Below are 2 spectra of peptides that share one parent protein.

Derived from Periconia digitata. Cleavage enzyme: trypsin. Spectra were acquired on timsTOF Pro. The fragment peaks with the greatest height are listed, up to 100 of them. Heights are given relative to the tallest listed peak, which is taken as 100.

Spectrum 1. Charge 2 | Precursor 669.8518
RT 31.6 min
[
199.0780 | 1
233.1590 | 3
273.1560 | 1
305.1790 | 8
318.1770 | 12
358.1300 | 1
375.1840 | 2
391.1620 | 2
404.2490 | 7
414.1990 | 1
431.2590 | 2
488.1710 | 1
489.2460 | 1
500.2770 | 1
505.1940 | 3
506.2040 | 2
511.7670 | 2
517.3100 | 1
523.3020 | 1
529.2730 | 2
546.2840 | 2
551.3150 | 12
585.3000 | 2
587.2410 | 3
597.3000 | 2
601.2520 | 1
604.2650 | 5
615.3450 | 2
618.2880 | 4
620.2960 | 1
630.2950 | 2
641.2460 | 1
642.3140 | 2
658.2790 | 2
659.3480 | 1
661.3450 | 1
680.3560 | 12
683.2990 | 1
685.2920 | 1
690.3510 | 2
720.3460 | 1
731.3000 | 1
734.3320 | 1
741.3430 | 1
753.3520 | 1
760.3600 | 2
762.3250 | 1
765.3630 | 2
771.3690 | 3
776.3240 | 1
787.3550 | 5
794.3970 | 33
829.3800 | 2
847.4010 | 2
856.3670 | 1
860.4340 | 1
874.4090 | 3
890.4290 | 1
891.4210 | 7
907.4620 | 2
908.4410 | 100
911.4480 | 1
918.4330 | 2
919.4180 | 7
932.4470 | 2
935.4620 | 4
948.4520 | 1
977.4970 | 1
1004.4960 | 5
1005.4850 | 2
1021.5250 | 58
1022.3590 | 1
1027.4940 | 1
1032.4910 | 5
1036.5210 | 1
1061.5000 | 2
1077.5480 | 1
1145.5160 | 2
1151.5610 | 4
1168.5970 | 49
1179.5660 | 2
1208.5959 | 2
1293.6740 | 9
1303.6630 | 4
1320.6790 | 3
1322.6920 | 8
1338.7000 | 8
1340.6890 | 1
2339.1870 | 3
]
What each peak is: 305.1790 y3, 318.1770 b3, 404.2490 y4, 431.2590 b4, 489.2460 int. FINN, 551.3150 y5, 642.3140 b6-NH3, 659.3480 b6, 661.3450 p-NH3^2, 680.3560 y6, 771.3690 b7-NH3, 794.3970 y7, 890.4290 y8-H2O, 891.4210 y8-NH3, 907.4620 a8, 908.4410 y8, 918.4330 b8-NH3, 935.4620 b8, 1004.4960 y9-NH3, 1021.5250 y9, 1151.5610 y10-NH3, 1168.5970 y10, 1338.7000 p
Putative peptide: GLFINNEFVASK
P(correct): 99%

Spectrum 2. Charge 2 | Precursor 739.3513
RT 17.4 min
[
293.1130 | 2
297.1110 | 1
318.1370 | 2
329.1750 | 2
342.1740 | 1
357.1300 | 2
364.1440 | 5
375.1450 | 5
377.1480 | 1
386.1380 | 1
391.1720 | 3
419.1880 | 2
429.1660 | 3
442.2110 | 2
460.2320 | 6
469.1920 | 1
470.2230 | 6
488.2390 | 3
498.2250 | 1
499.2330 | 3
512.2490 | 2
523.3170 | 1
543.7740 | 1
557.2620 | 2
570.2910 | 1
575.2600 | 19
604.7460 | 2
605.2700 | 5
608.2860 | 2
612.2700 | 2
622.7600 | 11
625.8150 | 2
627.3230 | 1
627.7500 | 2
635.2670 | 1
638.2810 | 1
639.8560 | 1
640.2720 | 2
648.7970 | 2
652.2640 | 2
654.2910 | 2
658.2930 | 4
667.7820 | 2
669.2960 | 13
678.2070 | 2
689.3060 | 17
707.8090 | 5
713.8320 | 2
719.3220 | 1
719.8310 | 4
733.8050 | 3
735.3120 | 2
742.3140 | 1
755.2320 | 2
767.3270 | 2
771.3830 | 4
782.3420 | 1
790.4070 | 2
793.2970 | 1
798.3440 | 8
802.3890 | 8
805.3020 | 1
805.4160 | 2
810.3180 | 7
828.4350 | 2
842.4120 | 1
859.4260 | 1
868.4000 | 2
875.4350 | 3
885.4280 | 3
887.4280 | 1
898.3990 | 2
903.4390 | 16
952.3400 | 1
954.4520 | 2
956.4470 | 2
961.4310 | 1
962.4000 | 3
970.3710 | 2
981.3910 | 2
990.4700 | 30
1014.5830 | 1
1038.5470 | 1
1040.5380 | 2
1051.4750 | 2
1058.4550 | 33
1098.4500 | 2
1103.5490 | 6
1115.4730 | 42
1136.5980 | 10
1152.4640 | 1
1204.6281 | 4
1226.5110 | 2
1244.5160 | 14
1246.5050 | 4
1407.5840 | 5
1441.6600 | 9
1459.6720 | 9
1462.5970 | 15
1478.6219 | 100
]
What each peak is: 375.1450 b4, 470.2230 b5-H2O, 488.2390 b5, 543.7740 y10-NH3^2, 557.2620 b6-H2O, 575.2600 b6, 658.2930 b7-H2O, 689.3060 y6, 771.3830 b8-H2O, 802.3890 y7, 885.4280 b9-H2O, 903.4390 b9, 990.4700 y9, 1103.5490 y10
Putative peptide: SGETLSTINPSDEK
P(correct): 99%

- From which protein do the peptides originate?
  aldehyde dehydrogenase (NAD(+)) (PDIGIT_LOCUS9962, A0A9W4UIK8).

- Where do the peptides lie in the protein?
  GLFINNEFVASK (64-75), SGETLSTINPSDEK (76-89).

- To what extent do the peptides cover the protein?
  26 of 544 residues; coverage 5%.